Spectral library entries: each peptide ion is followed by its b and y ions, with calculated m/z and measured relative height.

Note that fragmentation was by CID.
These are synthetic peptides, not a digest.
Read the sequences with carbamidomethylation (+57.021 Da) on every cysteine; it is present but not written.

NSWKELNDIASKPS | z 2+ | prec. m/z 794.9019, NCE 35
1258.61:100% b11,
1386.70:93% b12,
1171.57:92% b10,
694.36:72% y12 2+,
742.38:68% b13 2+,
1100.54:67% b9,
987.45:65% b8,
602.35:60% y6,
1073.55:59% y10,
1387.72:55% y12,
758.38:43% b6,
489.27:34% y5,
944.50:34% y9,
1201.64:31% y11,
645.30:28% b5,
693.85:27% b12 2+,
872.43:27% b7,
388.16:26% b3,
418.23:24% y4,
831.42:22% y8,
629.81:20% b11 2+,
737.88:19% y13 2+,
331.20:17% y3,
601.32:15% y11 2+,
717.38:14% y7,
586.29:8% b10 2+,
516.26:6% b4,
537.28:5% y10 2+,
550.77:5% b9 2+,
472.76:4% y9 2+,
494.23:3% b8 2+,
416.21:2% y8 2+

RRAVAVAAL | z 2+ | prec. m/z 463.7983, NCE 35
398.25:100% b8 2+,
362.73:84% b7 2+,
384.25:41% b3,
327.21:33% b6 2+,
313.21:29% b2,
277.68:16% b5 2+,
203.14:13% y2,
724.46:11% b7,
653.42:9% b6,
242.16:7% b4 2+,
795.49:6% b8,
554.35:4% b5,
274.18:3% y3,
483.32:3% b4,
132.10:2% y1,
770.49:2% y8,
373.24:1% y4

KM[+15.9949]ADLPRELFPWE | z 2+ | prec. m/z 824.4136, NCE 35
1217.63:100% b10,
431.19:61% y3,
750.89:45% b12 2+,
1186.63:41% y9,
1073.54:39% y8,
1070.57:20% b9,
578.26:18% y4,
1372.69:16% y11,
462.20:14% b4,
657.85:14% b11 2+,
1519.72:10% y12,
334.14:8% y2,
575.29:8% b5,
609.32:6% b10 2+,
1301.65:6% y10,
760.37:4% y12 2+,
957.48:4% b8,
976.49:2% y7

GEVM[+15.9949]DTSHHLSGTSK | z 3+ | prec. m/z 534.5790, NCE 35
708.33:100% y13 2+,
658.80:64% y12 2+,
527.77:62% y10 2+,
585.28:45% y11 2+,
477.24:12% y9 2+,
479.25:12% y5,
728.31:12% b14 2+,
433.73:10% y8 2+,
187.07:9% b2,
592.33:9% y6,
729.39:7% y7,
736.28:7% b7,
286.14:6% b3,
365.20:6% y7 2+,
505.70:5% b9 2+,
562.25:5% b10 2+,
433.18:4% b4,
605.76:4% b11 2+,
684.80:4% b13 2+,
392.21:3% y4,
437.17:3% b8 2+,
548.20:3% b5,
634.27:3% b12 2+,
234.14:2% y2,
649.25:2% b6,
240.13:1% y5 2+,
866.45:1% y8,
873.34:1% b8

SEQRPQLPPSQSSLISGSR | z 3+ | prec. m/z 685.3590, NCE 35
608.32:100% y12 2+,
839.44:52% b7,
664.86:16% y13 2+,
668.34:15% b12 2+,
768.39:14% b14 2+,
824.94:13% b15 2+,
519.29:12% y5,
420.22:11% b7 2+,
624.82:10% b11 2+,
777.42:10% y15 2+,
806.44:10% y8,
868.45:10% b16 2+,
406.20:8% y4,
855.47:7% y16 2+,
468.75:6% b8 2+,
501.24:6% b4,
632.37:6% y6,
719.40:6% y7,
919.50:6% y17 2+,
560.79:5% b10 2+,
1215.63:5% y12,
711.85:4% b13 2+,
726.35:4% b6,
934.50:4% y9,
1118.58:4% y11,
319.17:3% y3,
517.27:3% b9 2+,
559.79:3% y11 2+,
896.96:3% b17 2+,
467.75:2% y9 2+,
936.49:2% b8,
940.48:2% b18 2+,
598.29:1% b5,
728.89:1% y14 2+,
1021.53:1% y10,
1120.57:1% b10

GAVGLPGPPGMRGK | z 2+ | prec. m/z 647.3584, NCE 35
896.48:100% y9,
448.74:25% y9 2+,
398.24:11% b5,
583.33:8% y12 2+,
285.16:7% b4,
533.79:6% y11 2+,
618.85:6% y13 2+,
742.40:6% y7,
799.42:6% y8,
371.71:5% y7 2+,
505.28:4% y10 2+,
552.31:3% b7,
1009.56:3% y10,
1066.58:3% y11,
228.13:2% b3,
400.22:2% y8 2+,
545.79:2% b12 2+,
548.30:2% y5,
360.24:1% y3,
495.29:1% b6,
574.31:1% b13 2+,
1147.60:1% b13,
1165.65:1% y12

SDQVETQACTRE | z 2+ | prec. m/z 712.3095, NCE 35
638.78:100% b11 2+,
994.43:48% y8,
865.38:46% y7,
636.28:44% y5,
565.24:36% y4,
859.38:25% b8,
764.34:21% y6,
559.24:18% b5,
788.34:16% b7,
1093.49:15% y9,
430.19:14% b4,
405.21:13% y3,
331.12:11% b3,
660.28:11% b6,
611.28:10% y10 2+,
1019.41:10% b9,
1120.46:10% b10,
304.16:9% y2,
668.79:2% y11 2+